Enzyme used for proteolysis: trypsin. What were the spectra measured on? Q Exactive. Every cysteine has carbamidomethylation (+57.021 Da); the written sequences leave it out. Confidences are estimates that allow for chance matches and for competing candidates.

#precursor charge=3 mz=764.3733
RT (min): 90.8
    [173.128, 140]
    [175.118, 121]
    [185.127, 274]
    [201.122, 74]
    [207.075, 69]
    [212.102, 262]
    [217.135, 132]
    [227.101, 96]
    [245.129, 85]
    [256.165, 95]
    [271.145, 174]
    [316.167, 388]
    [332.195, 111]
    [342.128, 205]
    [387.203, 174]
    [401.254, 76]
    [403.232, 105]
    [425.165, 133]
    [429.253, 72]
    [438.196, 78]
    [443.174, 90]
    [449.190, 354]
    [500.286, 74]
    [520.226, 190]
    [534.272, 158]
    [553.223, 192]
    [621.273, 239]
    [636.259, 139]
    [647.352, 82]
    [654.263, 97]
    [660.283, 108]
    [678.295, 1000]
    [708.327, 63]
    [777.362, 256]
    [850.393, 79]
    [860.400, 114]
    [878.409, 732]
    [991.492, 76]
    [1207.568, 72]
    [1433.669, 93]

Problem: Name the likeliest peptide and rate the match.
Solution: LAMIAFPNPEDTITVGTAGCGR
Match confidence: firm, 99%
Alternatives: none

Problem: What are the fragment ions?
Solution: 175.118 y1; 449.190 y4; 520.226 y5; 621.273 y6; 678.295 y7; 777.362 y8; 878.409 y9; 991.492 y10; 1207.568 y12; 1433.669 y14; 185.127 b2; 316.167 b3; 429.253 b4; 500.286 b5; 647.352 b6; 660.283 y7-H2O; 860.400 y9-H2O; 708.327 y14-H2O²⁺; 401.254 a4; 173.128 int TV-CO; 201.122 int TV; 212.102 int PN; 217.135 int MI-CO; 227.101 int PE; 245.129 int MI; 332.195 int IAF; 342.128 int PED; 387.203 int AMIA; 438.196 int PNPE; 443.174 int PEDT; 553.223 int PNPED

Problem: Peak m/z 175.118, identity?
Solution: Identity of m/z 175.118: y1 - the last residue (R), charge 1+.

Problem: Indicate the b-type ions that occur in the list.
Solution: b2, b3, b4, b5 and b6.

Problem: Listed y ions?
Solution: y1, y4, y5, y6, y7, y8, y9, y10, y12 and y14.

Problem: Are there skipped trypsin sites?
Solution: Zero missed sites.